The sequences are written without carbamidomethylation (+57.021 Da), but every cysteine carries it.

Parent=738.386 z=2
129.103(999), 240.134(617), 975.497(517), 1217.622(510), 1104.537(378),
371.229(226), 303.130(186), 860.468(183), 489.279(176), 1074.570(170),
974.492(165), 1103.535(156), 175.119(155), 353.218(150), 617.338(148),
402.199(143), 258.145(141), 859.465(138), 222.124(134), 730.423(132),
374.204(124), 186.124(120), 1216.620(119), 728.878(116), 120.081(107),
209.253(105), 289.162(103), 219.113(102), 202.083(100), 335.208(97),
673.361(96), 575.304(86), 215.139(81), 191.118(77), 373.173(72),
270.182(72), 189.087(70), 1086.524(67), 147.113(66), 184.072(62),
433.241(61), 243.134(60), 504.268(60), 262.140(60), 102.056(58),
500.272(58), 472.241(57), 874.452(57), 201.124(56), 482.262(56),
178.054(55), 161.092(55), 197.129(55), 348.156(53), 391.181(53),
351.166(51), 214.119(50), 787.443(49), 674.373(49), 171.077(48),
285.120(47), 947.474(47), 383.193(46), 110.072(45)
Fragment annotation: [(102.06, "immonium E"), (129.10, "y1-H2O"), (147.11, "y1"), (161.09, "a2"), (171.08, "b2-H2O"), (189.09, "b2"), (262.14, "y2"), (285.12, "b3-H2O"), (303.13, "b3"), (371.23, "VVTA internal"), (373.17, "y3-H2O"), (374.20, "a4"), (391.18, "y3"), (402.20, "b4"), (504.27, "y4"), (575.30, "y5"), (674.37, "y6"), (874.45, "y8"), (975.50, "y9"), (1074.57, "y10")]
Top hit: TSNVVTAEVAIEDK (99%)
Calculated mass: 1474.7515 Da; Intensity explained: 37%; Bonds covered: 11 of 13; Source protein: Uncharacterized protein (BOX15_Mlig009193g1, A0A267G065); Location: 76-89; Neutral mass: 1474.757 Da; Stretches of unproven order: T1-S2, A7-E8

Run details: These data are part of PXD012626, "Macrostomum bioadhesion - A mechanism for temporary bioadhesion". Species of origin: Macrostomum lignano. Experimental condition: strain: DV1; material: tail tissue; extract: deglycosylated. The protease used was trypsin. Fragment spectra were generated by HCD and measured on Q Exactive.